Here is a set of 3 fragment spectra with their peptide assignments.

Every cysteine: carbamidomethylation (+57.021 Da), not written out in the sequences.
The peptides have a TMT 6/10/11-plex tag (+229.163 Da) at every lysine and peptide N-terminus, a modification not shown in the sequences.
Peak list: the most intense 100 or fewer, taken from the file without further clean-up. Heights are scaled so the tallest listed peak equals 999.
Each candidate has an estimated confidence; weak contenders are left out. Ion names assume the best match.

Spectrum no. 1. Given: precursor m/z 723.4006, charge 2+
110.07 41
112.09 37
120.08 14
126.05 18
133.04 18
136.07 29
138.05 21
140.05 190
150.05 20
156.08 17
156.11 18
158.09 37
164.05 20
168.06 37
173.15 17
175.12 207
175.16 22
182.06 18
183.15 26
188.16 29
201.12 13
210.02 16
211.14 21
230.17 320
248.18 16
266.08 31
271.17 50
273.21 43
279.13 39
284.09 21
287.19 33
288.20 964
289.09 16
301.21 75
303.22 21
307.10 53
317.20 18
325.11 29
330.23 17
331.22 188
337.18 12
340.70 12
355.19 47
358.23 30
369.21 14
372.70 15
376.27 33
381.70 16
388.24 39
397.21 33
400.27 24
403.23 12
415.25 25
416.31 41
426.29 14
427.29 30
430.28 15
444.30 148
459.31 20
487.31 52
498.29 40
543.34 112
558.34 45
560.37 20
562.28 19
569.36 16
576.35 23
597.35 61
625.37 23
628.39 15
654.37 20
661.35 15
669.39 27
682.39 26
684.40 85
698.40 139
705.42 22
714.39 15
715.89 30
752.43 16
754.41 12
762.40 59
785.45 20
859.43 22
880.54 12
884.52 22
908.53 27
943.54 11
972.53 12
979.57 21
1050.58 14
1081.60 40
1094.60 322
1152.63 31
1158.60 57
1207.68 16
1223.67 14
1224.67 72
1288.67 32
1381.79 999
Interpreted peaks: y1 +R at 175.12; y2 +I at 288.20; y3 +D at 403.23; y6 +PIA at 684.40; y7 +T at 785.45; y8 +V at 884.52; b1 +A at 301.21; b2 +G at 358.23; b3 +G at 415.25; b4 +M[Oxidation] at 562.28; b5 +V at 661.35; b6 +T at 762.40; b8 +PI at 972.53; b10 +AD at 1158.60; y1-NH3 at 158.09; y2-NH3 at 271.17; y11-CH4SO at 1081.60; b4-CH4SO at 498.29; b5-CH4SO at 597.35; b6-CH4SO at 698.40; b8-CH4SO at 908.53; b9-CH4SO at 979.57; b10-CH4SO at 1094.60; b11-CH4SO at 1207.68; a1 at 273.21; a2 at 330.23; prec-H2O^2 at 714.39; internal PIAD at 397.21; immonium R-NH3 at 112.09; tag ion at 230.17
Proposed peptides:
#1 AGGM[Oxidation]VTPIADIR [99%]

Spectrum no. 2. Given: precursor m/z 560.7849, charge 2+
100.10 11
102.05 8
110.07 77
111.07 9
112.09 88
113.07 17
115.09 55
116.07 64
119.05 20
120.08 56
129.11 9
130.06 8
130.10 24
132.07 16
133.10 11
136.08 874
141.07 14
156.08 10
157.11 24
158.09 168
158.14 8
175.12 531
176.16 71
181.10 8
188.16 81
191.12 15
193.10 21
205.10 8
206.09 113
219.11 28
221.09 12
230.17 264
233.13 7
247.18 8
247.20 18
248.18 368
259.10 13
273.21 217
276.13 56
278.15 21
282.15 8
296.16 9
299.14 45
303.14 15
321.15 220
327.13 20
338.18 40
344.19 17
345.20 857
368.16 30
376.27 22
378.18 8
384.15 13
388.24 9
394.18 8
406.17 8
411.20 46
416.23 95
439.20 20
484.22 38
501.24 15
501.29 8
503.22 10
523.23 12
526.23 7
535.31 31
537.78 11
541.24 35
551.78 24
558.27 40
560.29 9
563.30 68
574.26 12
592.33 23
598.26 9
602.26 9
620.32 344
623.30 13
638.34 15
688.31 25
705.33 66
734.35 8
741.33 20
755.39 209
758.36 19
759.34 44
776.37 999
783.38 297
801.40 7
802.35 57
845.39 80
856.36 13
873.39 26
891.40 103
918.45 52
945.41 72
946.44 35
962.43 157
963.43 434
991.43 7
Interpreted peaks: y1 +R at 175.12; y2 +Y at 338.18; y3 +Y at 501.24; y4 +G at 558.27; y5 +F at 705.33; y6 +A at 776.37; b1 +N[Deamidated] at 345.20; b2 +A at 416.23; b3 +F at 563.30; b4 +G at 620.32; b5 +Y at 783.38; b6 +Y at 946.44; y1-H2O at 157.11; y1-NH3 at 158.09; y2-NH3 at 321.15; y3-NH3 at 484.22; y4-NH3 at 541.24; y5-NH3 at 688.31; y6-NH3 at 759.34; a2 at 388.24; a3 at 535.31; a4 at 592.33; a5 at 755.39; a6 at 918.45; prec-H2O^2 at 551.78; internal AF-CO at 191.12; internal GY-CO at 193.10; internal FG at 205.10; internal AF at 219.11; internal GY at 221.09; internal AFG at 276.13; internal YY-CO at 299.14; internal YY at 327.13; internal FGY at 368.16; internal GYY at 384.15; internal AFGY at 439.20; immonium R-NH3 at 112.09; immonium F at 120.08; immonium R at 129.11; immonium Y at 136.08; tag ion at 230.17
Proposed peptides:
#1 N[Deamidated]AFGYYR [99%]

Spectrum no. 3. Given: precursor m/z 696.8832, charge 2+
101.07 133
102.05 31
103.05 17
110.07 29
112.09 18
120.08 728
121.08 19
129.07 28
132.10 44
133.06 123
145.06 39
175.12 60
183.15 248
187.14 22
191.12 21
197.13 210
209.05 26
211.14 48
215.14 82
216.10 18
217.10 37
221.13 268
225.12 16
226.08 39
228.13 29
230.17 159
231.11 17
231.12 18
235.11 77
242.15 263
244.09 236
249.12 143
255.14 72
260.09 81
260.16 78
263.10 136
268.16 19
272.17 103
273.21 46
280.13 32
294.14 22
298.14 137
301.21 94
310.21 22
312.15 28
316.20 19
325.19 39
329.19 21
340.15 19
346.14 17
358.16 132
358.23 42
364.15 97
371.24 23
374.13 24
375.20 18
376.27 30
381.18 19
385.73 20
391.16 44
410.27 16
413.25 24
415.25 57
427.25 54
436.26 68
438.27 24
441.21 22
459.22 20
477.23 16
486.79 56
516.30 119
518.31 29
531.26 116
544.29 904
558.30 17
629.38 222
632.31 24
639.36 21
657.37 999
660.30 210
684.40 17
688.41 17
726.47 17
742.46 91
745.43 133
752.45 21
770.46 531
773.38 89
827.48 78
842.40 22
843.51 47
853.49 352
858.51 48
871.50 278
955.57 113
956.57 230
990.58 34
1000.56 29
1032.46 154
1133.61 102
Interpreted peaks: y1 +L at 132.10; y2 +Q at 260.16; b1 +A at 301.21; b2 +G at 358.23; b3 +G at 415.25; b4 +E at 544.29; b5 +I at 657.37; b6 +L at 770.46; b7 +T at 871.50; b9 +FD at 1133.61; y2-H2O at 242.15; y3-NH3 at 358.16; b5-H2O at 639.36; b6-H2O at 752.45; b7-H2O at 853.49; b8-H2O at 1000.56; a1 at 273.21; a4 at 516.30; a5 at 629.38; a6 at 742.46; a7 at 843.51; internal LT-CO at 187.14; internal LT-H2O at 197.13; internal LT at 215.14; internal DQ-CO at 216.10; internal TF-CO at 221.13; internal TF-H2O at 231.11; internal FD-CO at 235.11; internal DQ at 244.09; internal TF at 249.12; internal FD at 263.10; internal TFD-H2O at 346.14; internal TFD at 364.15; internal FDQ at 391.16; internal LTFD at 477.23; immonium Q at 101.07; immonium E at 102.05; immonium F at 120.08; tag ion at 230.17; immonium F M+1 at 121.08
Proposed peptides:
#1 AGGEILTFDQL [99%]

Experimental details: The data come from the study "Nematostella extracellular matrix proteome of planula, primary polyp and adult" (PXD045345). Organism: Nematostella vectensis. The sample: material: decellularized mesoglea (extracellular matrix). Enzyme: trypsin. The data come from Q Exactive.